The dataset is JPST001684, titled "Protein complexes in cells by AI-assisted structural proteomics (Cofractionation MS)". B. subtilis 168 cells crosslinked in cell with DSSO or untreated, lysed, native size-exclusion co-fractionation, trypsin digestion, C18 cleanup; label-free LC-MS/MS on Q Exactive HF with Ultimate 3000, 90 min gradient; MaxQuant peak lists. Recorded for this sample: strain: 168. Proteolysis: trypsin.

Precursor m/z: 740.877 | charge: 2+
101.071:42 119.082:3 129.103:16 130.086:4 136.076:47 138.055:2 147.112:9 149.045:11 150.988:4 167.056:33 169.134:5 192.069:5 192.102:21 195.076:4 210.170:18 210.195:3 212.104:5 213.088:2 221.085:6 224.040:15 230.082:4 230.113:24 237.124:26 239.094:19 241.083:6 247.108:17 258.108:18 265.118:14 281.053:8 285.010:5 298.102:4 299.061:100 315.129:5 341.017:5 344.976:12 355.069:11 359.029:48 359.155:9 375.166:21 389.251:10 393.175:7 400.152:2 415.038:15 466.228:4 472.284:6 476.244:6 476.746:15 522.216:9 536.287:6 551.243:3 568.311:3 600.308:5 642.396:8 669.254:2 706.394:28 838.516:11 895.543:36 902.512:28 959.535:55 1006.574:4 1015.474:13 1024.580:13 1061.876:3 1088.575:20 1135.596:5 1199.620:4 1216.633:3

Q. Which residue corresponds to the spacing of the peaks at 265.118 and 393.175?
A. The distance between the peaks is 128.057, which fits the residue mass of glutamine (Q), 128.059.

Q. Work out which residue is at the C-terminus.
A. Lysine, K.

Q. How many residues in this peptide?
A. It has 14 residues.

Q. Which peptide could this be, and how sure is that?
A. YTQEGPVGLM[Oxidation]GGKK (confidence 0.99)

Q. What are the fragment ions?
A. immonium Q at 101.071 | y1-H2O at 129.103 | y1-NH3 at 130.086 | immonium Y at 136.076 | y1 at 147.112 | a2 at 237.124 | b2-H2O at 247.108 | b2 at 265.118 | internal QEG at 315.129 | internal TQE at 359.155 | b3-H2O at 375.166 | y4 at 389.251 | b3 at 393.175 | y5-CH4SO at 472.284 | b4 at 522.216 | y5 at 536.287 | y12-NH3++ at 600.308 | y7-CH4SO at 642.396 | y7 at 706.394 | y9-CH4SO at 838.516 | y9 at 902.512 | y10 at 959.535 | y11-CH4SO at 1024.580 | y11 at 1088.575 | y12-NH3 at 1199.620 | y12 at 1216.633